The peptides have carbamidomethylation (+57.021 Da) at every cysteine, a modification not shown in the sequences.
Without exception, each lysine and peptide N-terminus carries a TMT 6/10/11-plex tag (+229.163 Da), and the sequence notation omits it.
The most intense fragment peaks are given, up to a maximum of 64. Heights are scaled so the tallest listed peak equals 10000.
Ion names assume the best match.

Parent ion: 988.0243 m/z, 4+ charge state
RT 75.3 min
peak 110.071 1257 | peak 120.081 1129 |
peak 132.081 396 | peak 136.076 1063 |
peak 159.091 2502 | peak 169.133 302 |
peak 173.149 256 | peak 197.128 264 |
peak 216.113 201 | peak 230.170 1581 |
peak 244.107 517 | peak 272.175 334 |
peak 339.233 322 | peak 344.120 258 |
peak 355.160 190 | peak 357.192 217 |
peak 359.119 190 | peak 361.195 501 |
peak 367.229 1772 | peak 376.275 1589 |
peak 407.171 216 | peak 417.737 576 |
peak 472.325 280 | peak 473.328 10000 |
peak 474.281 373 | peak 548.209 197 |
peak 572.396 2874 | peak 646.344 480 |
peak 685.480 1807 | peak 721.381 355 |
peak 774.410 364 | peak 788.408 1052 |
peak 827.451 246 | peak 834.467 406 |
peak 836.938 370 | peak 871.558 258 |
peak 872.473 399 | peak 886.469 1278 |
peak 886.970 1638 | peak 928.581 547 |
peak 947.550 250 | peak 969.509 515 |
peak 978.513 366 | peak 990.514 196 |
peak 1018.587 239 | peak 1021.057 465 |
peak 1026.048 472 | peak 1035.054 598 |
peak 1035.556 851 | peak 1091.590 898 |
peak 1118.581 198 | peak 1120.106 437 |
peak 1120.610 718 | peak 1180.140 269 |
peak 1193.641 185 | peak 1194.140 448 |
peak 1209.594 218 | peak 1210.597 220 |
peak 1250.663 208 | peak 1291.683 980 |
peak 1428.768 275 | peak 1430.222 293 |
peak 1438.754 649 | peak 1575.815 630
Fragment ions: y1 +K 376.28 | y2 +P 473.33 | y3 +V 572.40 | y4 +I 685.48 | y5 +W 871.56 | y6 +G 928.58 | b1 +H 367.23 | b4 +PQE 721.38 | b4 2+ 361.20 | b5 +L 834.47 | b5 2+ 417.74 | b6 +L 947.55 | b6 2+ 474.28 | b7 +A 1018.59 | b10 +SAD 1291.68 | b10 2+ 646.34 | b11 +F 1438.75 | b12 +H 1575.82 | b12 2+ 788.41 | b13 2+ +P 836.94 | b14 2+ +V 886.47 | b16 2+ +PS 978.51 | b17 2+ +I 1035.05 | b18 2+ +I 1091.59 | b19 2+ +G 1120.11 | b20 2+ +F 1193.64 | b21 2+ +N 1250.66 | b16-H2O 2+ 969.51 | b17-H2O 2+ 1026.05 | a1 339.23 | PV-CO internal 169.13 | PV internal 197.13 | GW-CO internal 216.11 | GW internal 244.11 | NND internal 344.12 | PQE internal 355.16 | GWI internal 357.19 | NDE internal 359.12 | YGW internal 407.17 | imm H 110.07 | imm F 120.08 | imm Y 136.08 | imm W 159.09 | intact tag 230.17 | b14 2+ 13C 886.97 | b17 2+ 13C 1035.56 | b19 2+ 13C 1120.61 | b20 2+ 13C 1194.14
Best candidate: HPQELLASADFHPVPSIIGFNNDEYGWIVPK
Reliability: 99%
Close rivals: none
Modified residues: only the fixed ones
Theoretical neutral mass: 3948.0616 Da
Explained intensity: 91%
Source protein: Carboxylic ester hydrolase (Ces2g, E9PV38)
Measured neutral mass: 3948.068 Da
Residues whose order the peaks leave open: P2-E4, S8-D10, P15-S16, N22-Y25

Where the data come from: Sample organism: Mus musculus. Sample details: strain: C57BL/6N; sex: male and female mixed in TMT set. Enzyme: trypsin. Mass spectrometer Orbitrap Exploris 240, fragmentation HCD.